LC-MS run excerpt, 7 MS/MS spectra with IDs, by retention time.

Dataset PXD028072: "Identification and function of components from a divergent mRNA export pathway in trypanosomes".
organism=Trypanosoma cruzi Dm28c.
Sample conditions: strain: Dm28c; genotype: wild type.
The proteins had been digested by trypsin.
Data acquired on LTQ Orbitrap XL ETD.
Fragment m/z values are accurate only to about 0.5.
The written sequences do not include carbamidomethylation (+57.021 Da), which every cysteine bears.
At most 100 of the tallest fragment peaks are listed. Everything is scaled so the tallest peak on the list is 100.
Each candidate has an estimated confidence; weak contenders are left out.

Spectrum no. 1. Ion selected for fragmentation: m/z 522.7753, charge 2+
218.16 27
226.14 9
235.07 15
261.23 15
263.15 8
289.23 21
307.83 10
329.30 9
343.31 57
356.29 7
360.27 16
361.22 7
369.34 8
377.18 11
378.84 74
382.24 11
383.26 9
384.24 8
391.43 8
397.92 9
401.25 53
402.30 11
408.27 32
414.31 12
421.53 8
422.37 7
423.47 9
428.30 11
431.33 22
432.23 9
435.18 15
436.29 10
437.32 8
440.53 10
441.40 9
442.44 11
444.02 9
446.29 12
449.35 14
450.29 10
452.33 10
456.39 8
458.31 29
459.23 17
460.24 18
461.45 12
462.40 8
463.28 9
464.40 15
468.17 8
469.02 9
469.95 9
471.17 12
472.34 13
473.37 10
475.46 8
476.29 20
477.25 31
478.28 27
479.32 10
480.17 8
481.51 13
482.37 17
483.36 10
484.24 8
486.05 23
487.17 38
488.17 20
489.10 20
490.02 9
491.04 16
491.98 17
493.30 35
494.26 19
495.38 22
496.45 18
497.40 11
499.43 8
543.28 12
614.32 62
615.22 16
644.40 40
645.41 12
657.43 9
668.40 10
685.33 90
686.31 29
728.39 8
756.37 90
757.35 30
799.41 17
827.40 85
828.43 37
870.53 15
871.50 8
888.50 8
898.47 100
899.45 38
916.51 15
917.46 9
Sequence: REDAAAAAAAK (secure, 99%)
Modified residues: none
Explained peaks: 898.47 [b(10)] | 685.33 [b(7)] | 756.37 [b(8)] | 827.40 [b(9)] | 378.84 [b(8)^2+] | 614.32 [b(6)] | 401.25 [b(3)] | 644.40 [y(8)] | 899.45 [b(10) isotope] | 828.43 [b(9) isotope] | 757.35 [b(8) isotope] | 686.31 [b(7) isotope] | 218.16 [y(2)] | 431.33 [y(5)] | 289.23 [y(3)] | 360.27 [y(4)] | 615.22 [b(6) isotope] | 472.34 [b(4)] | 543.28 [b(5)] | 414.31 [y(5)-17 or b(9)^2+] | 645.41 [y(8) isotope] | 402.30 [b(3) isotope] | 432.23 [y(5) isotope] | 888.50 [y(10)] | 728.39 [a(8)]

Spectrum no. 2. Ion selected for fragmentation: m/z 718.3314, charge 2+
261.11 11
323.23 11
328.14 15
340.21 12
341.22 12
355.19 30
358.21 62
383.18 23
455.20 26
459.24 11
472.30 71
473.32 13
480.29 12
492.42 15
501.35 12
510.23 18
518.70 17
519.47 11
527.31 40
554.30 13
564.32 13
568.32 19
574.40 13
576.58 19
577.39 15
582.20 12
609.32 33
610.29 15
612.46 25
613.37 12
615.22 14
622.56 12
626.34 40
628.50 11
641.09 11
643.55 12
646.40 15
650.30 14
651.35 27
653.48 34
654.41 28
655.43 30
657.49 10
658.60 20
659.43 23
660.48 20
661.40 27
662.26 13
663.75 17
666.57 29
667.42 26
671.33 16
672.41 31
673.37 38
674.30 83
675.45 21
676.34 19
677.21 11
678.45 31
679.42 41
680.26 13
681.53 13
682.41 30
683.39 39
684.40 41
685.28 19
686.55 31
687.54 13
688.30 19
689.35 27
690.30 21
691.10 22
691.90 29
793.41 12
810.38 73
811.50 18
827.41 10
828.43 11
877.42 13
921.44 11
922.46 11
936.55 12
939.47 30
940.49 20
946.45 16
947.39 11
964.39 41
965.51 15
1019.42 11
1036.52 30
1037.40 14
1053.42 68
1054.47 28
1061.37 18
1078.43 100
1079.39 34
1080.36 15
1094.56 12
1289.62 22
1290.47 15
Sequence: (pyro)-QTAVNENSHNPNK (secure, 99%)
Modified residues: cyclisation to pyroglutamate on the N-terminus
Source protein: 40S ribosomal protein S11 (TCDM_13980, V5BHG4)
Explained peaks: 1078.43 [b(10)] | 810.38 [y(7)] | 472.30 [y(4)] | 1053.42 [y(9)] | 358.21 [y(3)] | 964.39 [b(9)] | 527.31 [y(9)^2+] | 626.34 [b(6)] | 1079.39 [b(10) isotope] | 609.32 [y(5)] | 355.19 [a(4)] | 939.47 [y(8)] | 1054.47 [y(9) isotope] | 455.20 [y(4)-17] | 612.46 [y(11)^2+] | 383.18 [b(4)] | 1289.62 [b(12)] | 940.49 [y(8) isotope] | 811.50 [y(7) isotope] | 946.45 [b(9)-18] | 610.29 [y(5) isotope] | 965.51 [b(9) isotope] | 1290.47 [b(12) isotope] | 473.32 [y(4) isotope] | 480.29 [b(5)-17] | 340.21 [y(3)-18] | 261.11 [y(2)] | 921.44 [y(8)-18] | 827.41 [b(8)]

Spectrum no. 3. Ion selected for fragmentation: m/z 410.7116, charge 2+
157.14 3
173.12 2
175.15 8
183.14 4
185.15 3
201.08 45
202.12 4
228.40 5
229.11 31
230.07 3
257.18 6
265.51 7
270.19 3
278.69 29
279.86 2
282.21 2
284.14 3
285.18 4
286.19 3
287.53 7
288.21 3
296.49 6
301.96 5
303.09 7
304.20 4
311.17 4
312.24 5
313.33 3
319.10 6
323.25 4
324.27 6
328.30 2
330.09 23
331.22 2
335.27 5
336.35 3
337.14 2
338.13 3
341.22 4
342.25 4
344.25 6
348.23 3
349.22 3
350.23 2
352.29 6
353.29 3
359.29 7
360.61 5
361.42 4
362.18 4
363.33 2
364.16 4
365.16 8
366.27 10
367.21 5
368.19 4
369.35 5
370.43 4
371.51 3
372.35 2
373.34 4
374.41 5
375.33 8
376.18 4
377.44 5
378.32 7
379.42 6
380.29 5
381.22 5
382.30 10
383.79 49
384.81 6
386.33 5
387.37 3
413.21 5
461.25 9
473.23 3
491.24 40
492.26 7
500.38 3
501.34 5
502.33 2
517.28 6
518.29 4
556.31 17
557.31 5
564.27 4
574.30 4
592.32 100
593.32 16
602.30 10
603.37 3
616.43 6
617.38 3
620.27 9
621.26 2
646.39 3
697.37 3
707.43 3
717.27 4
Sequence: DLTTSQR (secure, 98%)
Modified residues: none
Source protein: Glucose-regulated protein 78 (TCDM_07868, V5B942)
Explained peaks: 592.32 [y(5)] | 201.08 [a(2)] | 491.24 [y(4)] | 229.11 [b(2)] | 330.09 [b(3)] | 593.32 [y(5) isotope] | 175.15 [y(1)] | 303.09 [y(2)] | 492.26 [y(4) isotope] | 413.21 [b(4)-18] | 574.30 [y(5)-18] | 473.23 [y(4)-18] | 646.39 [b(6)]

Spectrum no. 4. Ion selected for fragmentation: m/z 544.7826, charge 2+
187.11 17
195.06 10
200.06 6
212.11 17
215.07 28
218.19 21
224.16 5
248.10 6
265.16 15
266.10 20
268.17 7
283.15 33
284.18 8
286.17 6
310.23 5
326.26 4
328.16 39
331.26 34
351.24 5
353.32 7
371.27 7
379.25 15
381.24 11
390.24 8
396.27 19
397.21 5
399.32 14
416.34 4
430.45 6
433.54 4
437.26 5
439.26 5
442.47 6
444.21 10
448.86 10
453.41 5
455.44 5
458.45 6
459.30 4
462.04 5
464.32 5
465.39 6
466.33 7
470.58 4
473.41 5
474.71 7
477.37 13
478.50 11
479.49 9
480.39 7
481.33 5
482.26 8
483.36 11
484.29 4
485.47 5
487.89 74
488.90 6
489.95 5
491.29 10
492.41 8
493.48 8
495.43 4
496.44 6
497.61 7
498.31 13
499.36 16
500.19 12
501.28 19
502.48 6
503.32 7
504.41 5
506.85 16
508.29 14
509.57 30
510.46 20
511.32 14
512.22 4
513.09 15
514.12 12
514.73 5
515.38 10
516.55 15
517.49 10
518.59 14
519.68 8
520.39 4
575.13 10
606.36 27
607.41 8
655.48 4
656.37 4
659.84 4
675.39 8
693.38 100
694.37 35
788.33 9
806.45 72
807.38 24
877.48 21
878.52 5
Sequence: NPALSESTAAK (secure, 99%)
Modified residues: none
Source protein: Short-chain dehydrogenase (TCDM_03388, V5BJC7)
Explained peaks: 693.38 [y(7)] | 487.89 [y(10)^2+] | 806.45 [y(8)] | 694.37 [y(7) isotope] | 283.15 [b(3)] | 606.36 [y(6)] | 807.38 [y(8) isotope] | 877.48 [y(9)] | 218.19 [y(2)] | 266.10 [b(3)-17] | 396.27 [b(4)] | 212.11 [b(2)] | 265.16 [b(3)-18] | 379.25 [b(4)-17] | 477.37 [y(5)] | 483.36 [b(5)] | 195.06 [b(2)-17] | 675.39 [y(7)-18] | 607.41 [y(6) isotope] | 390.24 [y(4)] | 466.33 [b(5)-17] | 878.52 [y(9) isotope] | 397.21 [b(4) isotope] | 484.29 [b(5) isotope]

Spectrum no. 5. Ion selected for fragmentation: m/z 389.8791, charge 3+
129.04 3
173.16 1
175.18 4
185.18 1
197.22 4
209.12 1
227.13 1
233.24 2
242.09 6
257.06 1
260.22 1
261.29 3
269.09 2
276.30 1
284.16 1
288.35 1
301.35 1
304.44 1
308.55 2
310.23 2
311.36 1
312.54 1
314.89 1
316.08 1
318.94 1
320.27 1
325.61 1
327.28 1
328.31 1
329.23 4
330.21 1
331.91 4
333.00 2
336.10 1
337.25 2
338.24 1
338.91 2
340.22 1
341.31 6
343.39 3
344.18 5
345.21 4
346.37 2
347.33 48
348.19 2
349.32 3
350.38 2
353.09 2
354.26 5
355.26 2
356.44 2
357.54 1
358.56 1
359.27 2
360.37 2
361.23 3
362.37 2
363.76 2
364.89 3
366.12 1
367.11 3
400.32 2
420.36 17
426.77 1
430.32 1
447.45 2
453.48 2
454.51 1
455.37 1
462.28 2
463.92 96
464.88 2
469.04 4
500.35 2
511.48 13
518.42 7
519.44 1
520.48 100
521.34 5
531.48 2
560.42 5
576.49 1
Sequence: GALSAAHLNSAR (secure, 99%)
Modified residues: none
Source protein: Cation transporter (TCDM_06385, V5BC34)
Explained peaks: 520.48 [y(10)^2+] | 463.92 [y(9)^2+] | 347.33 [y(10)^3+] | 420.36 [y(8)^2+] | 511.48 [y(10)-18^2+] | 242.09 [b(3)] | 560.42 [y(5)] | 175.18 [y(1)] | 329.23 [b(4)] | 349.32 [y(6)^2+] | 129.04 [b(2)]

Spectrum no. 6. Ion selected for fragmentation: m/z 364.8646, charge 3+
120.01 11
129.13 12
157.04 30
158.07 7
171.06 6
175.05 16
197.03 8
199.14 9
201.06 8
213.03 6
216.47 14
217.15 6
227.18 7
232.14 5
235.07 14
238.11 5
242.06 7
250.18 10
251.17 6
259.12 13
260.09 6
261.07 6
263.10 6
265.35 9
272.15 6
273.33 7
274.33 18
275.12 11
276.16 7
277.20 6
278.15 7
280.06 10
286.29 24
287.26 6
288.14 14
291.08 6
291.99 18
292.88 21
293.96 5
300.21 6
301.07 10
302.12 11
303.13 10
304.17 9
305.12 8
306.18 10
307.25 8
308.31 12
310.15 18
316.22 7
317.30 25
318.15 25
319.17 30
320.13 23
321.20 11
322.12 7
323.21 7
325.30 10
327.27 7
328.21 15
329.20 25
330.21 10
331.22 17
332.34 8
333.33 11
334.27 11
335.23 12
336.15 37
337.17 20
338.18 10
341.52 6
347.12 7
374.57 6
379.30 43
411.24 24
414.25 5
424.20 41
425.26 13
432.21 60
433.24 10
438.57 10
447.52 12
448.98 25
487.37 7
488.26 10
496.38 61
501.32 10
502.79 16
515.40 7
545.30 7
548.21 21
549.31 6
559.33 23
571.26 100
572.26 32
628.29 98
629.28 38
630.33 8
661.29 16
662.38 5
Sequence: TPHPDLSGIR (secure, 99%)
Modified residues: none
Source protein: Thymidylate kinase-like domain-containing protein (TCDM_14430, V5D316)
Explained peaks: 496.38 [y(9)^2+] | 432.21 [y(4)] | 379.30 [y(7)^2+] | 336.15 [b(3)] | 157.04 [y(1)-18] | 548.21 [b(5)] | 175.05 [y(1)] | 661.29 [b(6)] | 288.14 [y(2)] | 199.14 [b(2)] | 545.30 [y(5)] | 273.33 [y(5)^2+] | 549.31 [b(5) isotope] | 171.06 [a(2)] | 662.38 [b(6) isotope] | 414.25 [y(4)-18]

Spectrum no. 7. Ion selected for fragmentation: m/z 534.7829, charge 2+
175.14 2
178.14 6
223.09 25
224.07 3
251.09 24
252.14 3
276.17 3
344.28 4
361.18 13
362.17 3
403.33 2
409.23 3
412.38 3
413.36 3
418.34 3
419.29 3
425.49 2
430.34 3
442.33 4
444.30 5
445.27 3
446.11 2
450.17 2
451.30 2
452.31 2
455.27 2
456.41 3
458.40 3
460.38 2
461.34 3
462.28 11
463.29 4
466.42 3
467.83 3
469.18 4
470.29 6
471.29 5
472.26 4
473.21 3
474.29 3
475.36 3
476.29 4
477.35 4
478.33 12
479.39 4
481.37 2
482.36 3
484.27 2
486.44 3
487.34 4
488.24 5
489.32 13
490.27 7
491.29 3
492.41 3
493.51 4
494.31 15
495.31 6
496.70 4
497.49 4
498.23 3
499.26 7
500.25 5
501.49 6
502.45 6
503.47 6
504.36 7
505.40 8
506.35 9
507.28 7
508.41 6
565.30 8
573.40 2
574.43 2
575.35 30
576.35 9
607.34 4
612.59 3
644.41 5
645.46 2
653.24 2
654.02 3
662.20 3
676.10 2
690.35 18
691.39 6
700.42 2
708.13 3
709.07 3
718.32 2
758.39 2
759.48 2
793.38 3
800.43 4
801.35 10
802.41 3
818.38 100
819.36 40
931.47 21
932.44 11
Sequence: HIQDLWTR (secure, 99%)
Modified residues: none
Explained peaks: 818.38 [y(6)] | 819.36 [y(6) isotope] | 575.35 [y(4)] | 223.09 [a(2)] | 251.09 [b(2)] | 931.47 [y(7)] | 690.35 [y(5)] | 494.31 [b(4)] | 361.18 [b(3)-18] | 932.44 [y(7) isotope] | 462.28 [y(3)] | 801.35 [y(6)-17] | 576.35 [y(4) isotope] | 691.39 [y(5) isotope] | 495.31 [b(4) isotope] | 607.34 [b(5)] | 476.29 [b(4)-18] | 800.43 [y(6)-18] | 463.29 [y(3) isotope] | 276.17 [y(2)] | 793.38 [b(6)] | 802.41 [y(6)-17 isotope] | 175.14 [y(1)]